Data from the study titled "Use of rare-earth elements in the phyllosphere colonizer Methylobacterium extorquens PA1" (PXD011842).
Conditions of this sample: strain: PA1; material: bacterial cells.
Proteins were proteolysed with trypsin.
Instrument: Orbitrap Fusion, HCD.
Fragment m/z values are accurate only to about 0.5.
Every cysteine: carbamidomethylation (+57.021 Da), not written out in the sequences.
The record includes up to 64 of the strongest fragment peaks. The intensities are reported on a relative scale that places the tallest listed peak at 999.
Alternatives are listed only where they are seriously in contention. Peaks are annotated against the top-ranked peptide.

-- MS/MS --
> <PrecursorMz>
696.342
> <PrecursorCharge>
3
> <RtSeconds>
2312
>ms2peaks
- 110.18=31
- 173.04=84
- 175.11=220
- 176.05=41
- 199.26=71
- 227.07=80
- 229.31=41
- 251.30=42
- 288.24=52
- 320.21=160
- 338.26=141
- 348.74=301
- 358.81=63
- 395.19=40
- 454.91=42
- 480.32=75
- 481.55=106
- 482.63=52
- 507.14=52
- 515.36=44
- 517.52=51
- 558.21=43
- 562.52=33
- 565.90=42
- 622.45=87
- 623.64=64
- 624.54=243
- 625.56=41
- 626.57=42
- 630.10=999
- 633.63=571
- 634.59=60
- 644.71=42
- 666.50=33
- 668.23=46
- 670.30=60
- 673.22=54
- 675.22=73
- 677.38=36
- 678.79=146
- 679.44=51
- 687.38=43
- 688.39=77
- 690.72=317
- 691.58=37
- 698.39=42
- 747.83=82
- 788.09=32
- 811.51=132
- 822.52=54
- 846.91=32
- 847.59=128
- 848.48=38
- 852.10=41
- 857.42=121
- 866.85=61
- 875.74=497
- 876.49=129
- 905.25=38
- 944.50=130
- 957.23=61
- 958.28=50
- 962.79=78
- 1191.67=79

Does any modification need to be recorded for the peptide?
No, none.

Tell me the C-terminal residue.
It is arginine (R).

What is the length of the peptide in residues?
Residues: 19.

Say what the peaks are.
630.10 is b13-H2O²⁺ or y17³⁺, 633.63 is y10²⁺, 875.74 is y16²⁺, 348.74 is y5²⁺, 624.54 is y10-H2O²⁺, 175.11 is y1, 320.21 is b3-H2O, 338.26 is b3, 811.51 is y6, 173.04 is a2, 747.83 is y12²⁺, 957.23 is b18²⁺, 822.52 is b9, 395.19 is b4, 846.91 is y15²⁺, 110.18 is Imm-H

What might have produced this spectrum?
{"SLHGAGALDMPEPDHRLDR": "99%"}

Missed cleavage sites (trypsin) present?
1 left uncut: after R16.

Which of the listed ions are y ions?
y1, y5, y6, y10, y12, y15 and y16.

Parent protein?
DUF485 domain-containing protein (KEC54_14485, A0A2N9ARI5), residues 17 to 35.

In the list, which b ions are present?
b3, b4, b9 and b18.